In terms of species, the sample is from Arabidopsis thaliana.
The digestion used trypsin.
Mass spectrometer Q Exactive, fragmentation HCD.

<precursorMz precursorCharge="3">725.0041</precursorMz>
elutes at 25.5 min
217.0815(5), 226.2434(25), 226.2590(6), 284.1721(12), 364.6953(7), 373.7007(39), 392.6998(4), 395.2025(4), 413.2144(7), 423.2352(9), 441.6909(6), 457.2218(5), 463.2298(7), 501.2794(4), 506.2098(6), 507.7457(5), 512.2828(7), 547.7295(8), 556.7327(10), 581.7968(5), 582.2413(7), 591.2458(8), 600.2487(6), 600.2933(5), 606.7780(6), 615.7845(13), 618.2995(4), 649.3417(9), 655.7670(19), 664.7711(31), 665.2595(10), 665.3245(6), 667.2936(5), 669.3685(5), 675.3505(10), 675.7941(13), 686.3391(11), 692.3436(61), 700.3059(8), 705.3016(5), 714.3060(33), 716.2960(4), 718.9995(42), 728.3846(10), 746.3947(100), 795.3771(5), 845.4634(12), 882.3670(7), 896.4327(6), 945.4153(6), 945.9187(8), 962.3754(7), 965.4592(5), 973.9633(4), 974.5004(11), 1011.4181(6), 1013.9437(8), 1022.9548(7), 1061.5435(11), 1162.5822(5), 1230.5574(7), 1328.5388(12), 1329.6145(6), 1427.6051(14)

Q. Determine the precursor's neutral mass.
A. Multiplying (m/z − 1.00728) by 3 gives a neutral mass of 2171.990 Da.

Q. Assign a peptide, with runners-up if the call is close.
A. TKRDS[Phospho]VDETSEVPHVEHK
How sure: near certain

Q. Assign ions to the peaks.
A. 217.0815 int(SE), 284.1721 y2, 364.6953 y6-H2O++, 373.7007 y6++, 392.6998 b7-H3PO4++, 395.2025 y3-H2O, 413.2144 y3, 423.2352 y7++, 441.6909 b7++, 457.2218 b8-H3PO4++, 463.2298 int(EVPH), 501.2794 b4, 506.2098 b8++, 507.7457 b9-H3PO4++, 512.2828 y4, 547.7295 b9-H2O++, 556.7327 b9++, 581.7968 y10++, 591.2458 b10-H2O++, 600.2487 b10++, 600.2933 int(PHVEH), 615.7845 b11-H3PO4++, 649.3417 y5, 655.7670 b11-H2O++, 664.7711 b11++, 665.3245 b12-H3PO4++, 669.3685 b6-H3PO4, 692.3436 prec-H3PO4+++, 705.3016 b12-H2O++, 714.3060 b12++, 718.9995 prec-H2O+++, 728.3846 y6-H2O, 746.3947 y6, 845.4634 y7, 882.3670 b7, 896.4327 b16-H3PO4++, 945.4153 b16++, 945.9187 b16++ isotope, 974.5004 y8, 1011.4181 b8, 1013.9437 b17++, 1061.5435 y9, 1162.5822 y10, 1230.5574 b11-H3PO4, 1328.5388 b11, 1329.6145 b12-H3PO4, 1427.6051 b12

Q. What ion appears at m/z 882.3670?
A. The identity of the m/z 882.3670 peak is b7: the first 7 residues (TKRDSVD), charge 1+.

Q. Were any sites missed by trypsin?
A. Missed cleavage count: 2; located after K2 and R3.